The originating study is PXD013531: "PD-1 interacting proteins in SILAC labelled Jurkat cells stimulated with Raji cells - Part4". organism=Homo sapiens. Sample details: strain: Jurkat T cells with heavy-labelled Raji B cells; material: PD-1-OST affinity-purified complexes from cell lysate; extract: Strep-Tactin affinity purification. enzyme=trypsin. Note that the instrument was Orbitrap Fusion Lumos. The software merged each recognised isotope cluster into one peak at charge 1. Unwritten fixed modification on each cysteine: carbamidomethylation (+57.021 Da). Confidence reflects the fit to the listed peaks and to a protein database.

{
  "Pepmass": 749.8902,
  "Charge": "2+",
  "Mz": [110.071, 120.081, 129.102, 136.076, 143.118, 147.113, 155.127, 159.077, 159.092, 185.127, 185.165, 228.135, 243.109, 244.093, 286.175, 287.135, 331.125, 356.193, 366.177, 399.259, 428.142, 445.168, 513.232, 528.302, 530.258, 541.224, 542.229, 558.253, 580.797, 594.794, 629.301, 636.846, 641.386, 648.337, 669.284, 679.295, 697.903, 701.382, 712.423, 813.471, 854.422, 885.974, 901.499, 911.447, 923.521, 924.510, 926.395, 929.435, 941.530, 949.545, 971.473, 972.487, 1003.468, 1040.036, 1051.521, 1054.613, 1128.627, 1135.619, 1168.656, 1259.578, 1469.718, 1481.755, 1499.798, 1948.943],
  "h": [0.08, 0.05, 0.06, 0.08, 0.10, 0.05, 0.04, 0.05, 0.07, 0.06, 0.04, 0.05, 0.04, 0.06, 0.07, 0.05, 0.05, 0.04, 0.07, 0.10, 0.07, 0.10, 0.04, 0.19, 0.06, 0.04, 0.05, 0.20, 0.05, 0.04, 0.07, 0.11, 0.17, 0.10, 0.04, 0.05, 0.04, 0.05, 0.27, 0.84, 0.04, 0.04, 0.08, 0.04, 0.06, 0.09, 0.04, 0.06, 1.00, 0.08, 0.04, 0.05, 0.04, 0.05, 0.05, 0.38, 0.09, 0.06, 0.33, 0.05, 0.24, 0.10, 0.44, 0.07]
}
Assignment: SDQNLQTALELTR[Label:13C(6)15N(4)]
Assignment confidence: 0.99
Elemental formula: C55[13C]6H105N15[15N]4O24 | Matched intensity: 60% | Bond coverage: 10 of 12 | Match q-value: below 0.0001 | Protein match: Importin-7 (IPO7, O95373) | Location: 490-502 | Observed mass: 1497.766 Da | Order taken from the database: S1-Q3
Annotated peaks:
185.13	y1
228.14	int(NL)
243.11	int(QN)
244.09	int(DQ)
286.18	y2
331.13	b3
356.19	int(QNL)
399.26	y3
428.14	b4-17
445.17	b4
528.30	y4
530.26	a5
541.22	b5-17
558.25	b5
641.39	y5
669.28	b6-17
712.42	y6
813.47	y7
923.52	y8-18
924.51	y8-17
941.53	y8
971.47	b9
1054.61	y9
1168.66	y10